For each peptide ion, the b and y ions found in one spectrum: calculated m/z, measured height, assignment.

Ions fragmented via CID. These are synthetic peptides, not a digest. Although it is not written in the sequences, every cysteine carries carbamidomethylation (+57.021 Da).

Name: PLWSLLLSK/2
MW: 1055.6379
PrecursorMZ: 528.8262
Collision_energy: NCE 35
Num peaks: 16
211.144 21 b2
234.145 8 y2
287.202 2 y5++
347.229 8 y3
397.223 26 b3
460.313 16 y4
480.300 7 y8++
484.255 16 b4
573.397 16 y5
597.340 9 b5
660.429 29 y6
710.424 5 b6
823.508 4 b7
846.508 100 y7
910.540 13 b8
959.592 8 y8

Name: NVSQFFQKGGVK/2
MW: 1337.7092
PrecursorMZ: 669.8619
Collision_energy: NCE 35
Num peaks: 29
214.119 6 b2
246.181 1 y2
301.151 2 b3
303.203 2 y3
360.224 11 y4
382.227 1 y7++
429.209 2 b4
455.761 3 y8++
488.319 8 y5
490.253 1 b8++
518.764 1 b9++
519.790 5 y9++
547.275 1 b10++
563.306 100 y10++
576.278 6 b5
596.809 1 b11++
612.840 15 y11++
616.378 10 y6
723.346 3 b6
763.446 26 y7
851.405 3 b7
910.515 29 y8
979.500 4 b8
1036.521 2 b9
1038.573 11 y9
1093.542 4 b10
1125.605 43 y10
1192.611 10 b11
1224.674 1 y11

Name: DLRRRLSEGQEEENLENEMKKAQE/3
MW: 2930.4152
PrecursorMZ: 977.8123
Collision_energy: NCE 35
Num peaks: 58
276.119 1 y2
302.177 1 y5++
347.156 2 y3
349.214 1 b5++
385.219 3 b3
405.756 6 b6++
432.218 3 y7++
475.251 33 y4
489.240 1 y8++
513.794 22 b8++
541.320 6 b4
542.305 7 b9++
603.346 16 y5
606.334 10 b10++
610.303 1 y10++
667.324 2 y11++
670.855 25 b11++
697.422 4 b5
734.387 28 y6
735.376 33 b12++
796.367 2 y13++
799.898 40 b13++
810.506 9 b6
856.919 100 b14++
863.429 18 y7
897.538 17 b7
913.461 36 b15++
924.918 9 y15++
977.472 1 y8
977.982 1 b16++
1017.950 11 y17++
1026.580 29 b8
1035.004 19 b17++
1061.466 6 y18++
1083.602 3 b9
1099.525 37 b18++
1106.515 9 y9
1118.008 6 y19++
1165.046 34 b19++
1196.058 9 y20++
1211.660 38 b10
1219.599 33 y10
1229.093 73 b20++
1274.109 14 y21++
1293.141 27 b21++
1328.659 21 b22++
1333.642 19 y11
1340.703 3 b11
1352.159 2 y22++
1392.688 1 b23++
1408.701 1 y23++
1462.684 11 y12
1469.745 2 b12
1591.727 12 y13
1598.788 1 b13
1720.769 1 y14
1848.828 1 y15
1905.849 10 y16